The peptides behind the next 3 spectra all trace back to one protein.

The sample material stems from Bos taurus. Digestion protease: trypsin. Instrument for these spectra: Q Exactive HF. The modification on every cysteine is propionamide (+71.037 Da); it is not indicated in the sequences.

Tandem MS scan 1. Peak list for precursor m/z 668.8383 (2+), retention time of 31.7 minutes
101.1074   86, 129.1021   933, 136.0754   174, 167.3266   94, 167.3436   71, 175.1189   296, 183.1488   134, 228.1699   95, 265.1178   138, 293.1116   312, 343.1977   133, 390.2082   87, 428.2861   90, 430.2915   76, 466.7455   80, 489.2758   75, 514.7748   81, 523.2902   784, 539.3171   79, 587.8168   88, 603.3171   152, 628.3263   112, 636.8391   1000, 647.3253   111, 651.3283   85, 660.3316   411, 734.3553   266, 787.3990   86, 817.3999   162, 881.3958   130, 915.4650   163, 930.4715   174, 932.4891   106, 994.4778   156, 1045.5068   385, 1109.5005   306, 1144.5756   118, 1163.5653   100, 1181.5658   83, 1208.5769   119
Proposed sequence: KVDLM[+15.9949]MNVNTR
Assignment confidence: highly likely
Alternatives: KVDLMM[+15.9949]NVNTR (less likely)
These differ only in where the modification sits.
Peak labels, assuming the first:
- precursor-CH4SO(2+), 636.8391
- precursor-NH3(2+), 660.3316
- y9-CH4SO, 1045.5068
- y9, 1109.5005
- y1, 175.1189
- b6, 734.3553
- y7-CH4SO, 817.3999
- y8, 994.4778
- b5, 603.3171
- b3, 343.1977
- y7, 881.3958
- y10, 1208.5769
- y10-CH4SO, 1144.5756
- b2, 228.1699
- y3, 390.2082
- a1, 101.1074
- b5-CH4SO, 539.3171
- y4, 489.2758

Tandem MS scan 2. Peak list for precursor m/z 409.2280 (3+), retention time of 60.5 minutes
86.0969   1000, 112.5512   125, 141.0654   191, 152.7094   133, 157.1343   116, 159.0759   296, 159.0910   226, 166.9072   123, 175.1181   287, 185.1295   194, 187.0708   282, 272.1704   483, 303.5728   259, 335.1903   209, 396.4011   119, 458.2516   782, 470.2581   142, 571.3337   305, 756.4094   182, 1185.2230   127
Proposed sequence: GEIAVNALWPR
Assignment confidence: almost certain
Peak labels:
- L/I immonium, 86.0969
- y3, 458.2516
- y2, 272.1704
- y4, 571.3337
- a2, 159.0759
- y1, 175.1181
- b2, 187.0708
- W immonium, 159.0910
- int. IA, 185.1295
- y6, 756.4094
- b5, 470.2581
- int. IA-CO, 157.1343

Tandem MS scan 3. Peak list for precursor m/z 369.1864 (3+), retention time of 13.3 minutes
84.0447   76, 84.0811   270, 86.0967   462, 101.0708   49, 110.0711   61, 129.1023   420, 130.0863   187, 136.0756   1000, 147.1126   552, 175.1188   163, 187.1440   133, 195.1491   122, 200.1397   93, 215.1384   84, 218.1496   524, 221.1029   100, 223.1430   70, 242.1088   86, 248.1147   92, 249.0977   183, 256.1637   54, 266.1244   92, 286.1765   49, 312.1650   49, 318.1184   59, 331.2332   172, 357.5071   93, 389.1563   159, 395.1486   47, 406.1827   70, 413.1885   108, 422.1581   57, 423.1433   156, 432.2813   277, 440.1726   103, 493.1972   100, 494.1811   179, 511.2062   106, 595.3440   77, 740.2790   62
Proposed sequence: QHCAYTIAK
Assignment confidence: almost certain
Peak labels:
- Y immonium, 136.0756
- y1, 147.1126
- y2, 218.1496
- L/I immonium, 86.0967
- y1-H2O, 129.1023
- y4, 432.2813
- K-NH3 immonium, 84.0811
- y1-NH3, 130.0863
- b2-NH3, 249.0977
- b4-NH3, 494.1811
- y3, 331.2332
- b3-NH3, 423.1433
- int. TI-CO, 187.1440
- b4, 511.2062
- b3, 440.1726
- b4-H2O, 493.1972
- y2-H2O, 200.1397
- b2-H2O, 248.1147
- b2, 266.1244
- int. TI, 215.1384
- y5, 595.3440
- Q-NH3 immonium, 84.0447
- H immonium, 110.0711
- b3-H2O, 422.1581
- int. TIA, 286.1765
- a1, 101.0708

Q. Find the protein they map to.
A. Hydroxysteroid dehydrogenase-like protein 2 (HSDL2, A4FUZ6).

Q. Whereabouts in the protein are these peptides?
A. KVDLMMNVNTR (117-127), QHCAYTIAK (164-172), GEIAVNALWPR (188-198).

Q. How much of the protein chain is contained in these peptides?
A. Coverage by residue: 31 of 418 (7%).